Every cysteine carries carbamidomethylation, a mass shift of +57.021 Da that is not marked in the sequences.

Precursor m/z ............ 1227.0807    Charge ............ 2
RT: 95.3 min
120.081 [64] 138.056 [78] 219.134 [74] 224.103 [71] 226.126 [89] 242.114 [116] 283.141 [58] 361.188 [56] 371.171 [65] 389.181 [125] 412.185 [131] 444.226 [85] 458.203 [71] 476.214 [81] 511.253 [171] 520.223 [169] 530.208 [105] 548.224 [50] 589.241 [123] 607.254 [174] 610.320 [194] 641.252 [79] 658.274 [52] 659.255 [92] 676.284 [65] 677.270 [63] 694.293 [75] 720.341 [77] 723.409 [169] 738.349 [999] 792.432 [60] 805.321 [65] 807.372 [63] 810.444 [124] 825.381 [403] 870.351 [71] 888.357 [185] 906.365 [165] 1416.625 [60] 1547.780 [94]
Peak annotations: y2+ +SI at 219.134; y7+ at 738.349; y8+ +S at 825.381; y15+ at 1547.780; b5+ at 548.224; b6+ +E at 677.270; b7+ +Q at 805.321; b8+ +T at 906.365; b13+ at 1416.625; y7-H2O+ at 720.341; y8-H2O+ at 807.372; b5-H2O+ at 530.208; b6-H2O+ at 659.255; b8-H2O+ at 888.357; a5+ at 520.223; SPG-H2O internal at 224.103; SPG internal at 242.114; PGQ internal at 283.141; PGSF internal at 389.181; PGQE internal at 412.185; PGQEV internal at 511.253; PGSFMS internal at 607.254; PGQEVV internal at 610.320; Imm-F at 120.081
Call: ETTDTEQTPGQEVVLSPGSFMSI (confidence 90%)
Modified residues: none
Chemical formula: C104H165N25O41S
Theoretical neutral mass: 2452.1316 Da
Error: +6.2 ppm
Share of listed intensity explained: 74%
Backbone bonds with an ion: 8 of 22
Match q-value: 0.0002
Source protein: Mannan-binding lectin serine protease 1 (MASP1, P48740)
Taxon: Homo sapiens
Order not fixed by the main ion series: E1-T5, P9-V13, V14-L15, P17-M21, S22-I23

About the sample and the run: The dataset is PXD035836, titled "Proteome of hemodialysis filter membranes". Sample from Homo sapiens. Digestion was done with trypsin. Ion dissociation was performed by HCD.